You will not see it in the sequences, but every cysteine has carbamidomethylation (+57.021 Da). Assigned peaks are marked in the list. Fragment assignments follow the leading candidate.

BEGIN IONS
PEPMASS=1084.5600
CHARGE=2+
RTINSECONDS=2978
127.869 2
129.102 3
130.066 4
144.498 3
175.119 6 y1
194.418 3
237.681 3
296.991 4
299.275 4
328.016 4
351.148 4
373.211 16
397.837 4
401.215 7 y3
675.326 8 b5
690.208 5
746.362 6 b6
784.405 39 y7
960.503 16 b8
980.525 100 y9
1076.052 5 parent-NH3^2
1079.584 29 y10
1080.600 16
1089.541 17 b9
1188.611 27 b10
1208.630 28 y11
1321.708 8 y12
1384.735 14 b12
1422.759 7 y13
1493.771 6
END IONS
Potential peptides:
  KSWSWATLEVPVPTGQPER: secure, 99%
PTMs: none
Chemical formula: C99H150N26O29
Calculated mass: 2167.1062 Da
Matched intensity: 80%
Cleavages seen: 9 of 18
Protein: Phosphatidate phosphatase LPIN3 (LPIN3, Q9BQK8)
Location: 344-362
Observed mass: 2167.105 Da

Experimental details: Species of origin: Homo sapiens. Fragmentation by HCD.